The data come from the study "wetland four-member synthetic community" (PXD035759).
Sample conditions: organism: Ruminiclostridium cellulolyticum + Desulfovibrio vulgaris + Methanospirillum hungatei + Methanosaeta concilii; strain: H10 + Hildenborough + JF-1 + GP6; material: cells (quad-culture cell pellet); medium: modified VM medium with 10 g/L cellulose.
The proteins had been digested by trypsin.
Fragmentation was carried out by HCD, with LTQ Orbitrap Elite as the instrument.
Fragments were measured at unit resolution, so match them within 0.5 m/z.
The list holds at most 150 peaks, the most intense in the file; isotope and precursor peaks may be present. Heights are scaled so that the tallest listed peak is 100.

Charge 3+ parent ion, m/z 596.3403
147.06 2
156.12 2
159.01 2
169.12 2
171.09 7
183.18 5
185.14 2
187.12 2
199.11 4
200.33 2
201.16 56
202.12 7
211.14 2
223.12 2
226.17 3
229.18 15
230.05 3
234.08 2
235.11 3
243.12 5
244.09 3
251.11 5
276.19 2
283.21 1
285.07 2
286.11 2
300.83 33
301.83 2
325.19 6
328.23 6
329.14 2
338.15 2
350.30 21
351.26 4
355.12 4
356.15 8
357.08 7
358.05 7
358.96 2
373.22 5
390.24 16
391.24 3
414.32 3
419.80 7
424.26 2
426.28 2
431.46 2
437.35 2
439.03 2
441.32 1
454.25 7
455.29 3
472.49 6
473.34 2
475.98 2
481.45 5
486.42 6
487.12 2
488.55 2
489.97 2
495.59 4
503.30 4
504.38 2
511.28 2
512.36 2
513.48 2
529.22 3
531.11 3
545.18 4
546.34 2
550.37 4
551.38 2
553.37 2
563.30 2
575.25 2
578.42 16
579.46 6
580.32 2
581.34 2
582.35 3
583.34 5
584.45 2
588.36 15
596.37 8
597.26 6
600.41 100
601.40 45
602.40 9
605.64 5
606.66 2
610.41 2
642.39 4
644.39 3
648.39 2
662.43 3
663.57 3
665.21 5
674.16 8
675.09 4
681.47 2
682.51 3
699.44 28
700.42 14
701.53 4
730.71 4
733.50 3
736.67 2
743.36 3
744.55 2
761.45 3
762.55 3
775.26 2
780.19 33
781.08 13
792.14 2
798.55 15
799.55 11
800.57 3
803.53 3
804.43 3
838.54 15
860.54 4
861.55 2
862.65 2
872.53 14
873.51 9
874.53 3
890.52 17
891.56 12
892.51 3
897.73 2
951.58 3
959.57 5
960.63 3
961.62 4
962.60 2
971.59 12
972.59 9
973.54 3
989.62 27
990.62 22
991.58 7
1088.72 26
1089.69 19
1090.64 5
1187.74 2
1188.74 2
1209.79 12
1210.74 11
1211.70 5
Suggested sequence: DIVLHPGASVVVPINEK (confidence 99%)
Precursor mass error: +0.1 ppm | Intensity explained: 59% | Bonds covered: 11 of 16 | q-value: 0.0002 | Source protein: NUDIX hydrolase (Ccel_1753, B8I2W1)
Identified fragments:
ion	m/z
y5	600.41
a2	201.16
y5 M+1	601.40
y5²⁺	300.83
y15²⁺	780.19
y6	699.44
b10	989.62
b11	1088.72
b10 M+1	990.62
y6²⁺	350.30
b11 M+1	1089.69
b9	890.52
y3	390.24
b5	578.42
y7	798.55
b2	229.18
y6 M+1	700.42
b9-H2O	872.53
y12	1209.79
b10-H2O	971.59
b9 M+1	891.56
y12 M+1	1210.74
b10-H2O M+1	972.59
b9-H2O M+1	873.51
b3	328.23
b5 M+1	579.46
y4	503.30
y3 M+1	391.24
y5-H2O	582.35
b8	803.53
y6-H2O	681.47
b12	1187.74
y2	276.19